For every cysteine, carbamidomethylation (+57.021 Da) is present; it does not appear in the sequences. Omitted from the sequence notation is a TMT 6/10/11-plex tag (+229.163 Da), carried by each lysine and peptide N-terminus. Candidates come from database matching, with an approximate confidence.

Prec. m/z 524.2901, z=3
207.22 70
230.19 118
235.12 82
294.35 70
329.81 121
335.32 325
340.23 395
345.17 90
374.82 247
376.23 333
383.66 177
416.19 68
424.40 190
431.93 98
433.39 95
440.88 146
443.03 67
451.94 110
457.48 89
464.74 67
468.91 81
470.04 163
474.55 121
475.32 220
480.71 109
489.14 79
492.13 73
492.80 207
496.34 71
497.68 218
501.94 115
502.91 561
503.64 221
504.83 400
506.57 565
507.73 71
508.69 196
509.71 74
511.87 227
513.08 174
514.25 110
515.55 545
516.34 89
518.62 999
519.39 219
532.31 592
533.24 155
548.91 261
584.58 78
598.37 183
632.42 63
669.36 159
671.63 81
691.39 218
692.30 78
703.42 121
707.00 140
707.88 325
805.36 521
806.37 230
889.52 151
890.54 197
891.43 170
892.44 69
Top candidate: SSGTENPHGVK, probability 99%
Mods: only the fixed ones
Error: -2.0 ppm
Intensity explained: 39%
Bond coverage: 7 of 10
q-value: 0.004
Observed mass: 1569.848 Da
Cleavage: one end was not made by the enzyme
Residues whose order the peaks leave open: S1-S2, G3-E5
Peaks accounted for: 518.62 [prec-H2O+++] | 532.31 [y3] | 805.36 [b6] | 376.23 [y1] | 335.32 [y4++] | 548.91 [b9++] | 806.37 [b6 M+1] | 475.32 [y2] | 691.39 [b5] | 598.37 [b10++] | 383.66 [y5++] | 669.36 [y4] | 533.24 [y3 M+1] | 440.88 [y6++] | 451.94 [b7++] | 584.58 [y9++] | 692.30 [b5 M+1] | 496.34 [y7-H2O++] | 294.35 [y6+++]

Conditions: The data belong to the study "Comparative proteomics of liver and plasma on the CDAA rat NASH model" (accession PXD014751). The sample material stems from Rattus norvegicus. The sample: strain: Han Wistar (RjHan:WI); time: 12 weeks on diet; diet: CDAA and CSAA animals mixed in one TMT plex. The digestion used trypsin. Instrument used: Orbitrap Fusion Lumos. Fragmentation used: CID. MS2 resolution: low (0.5 m/z tolerance).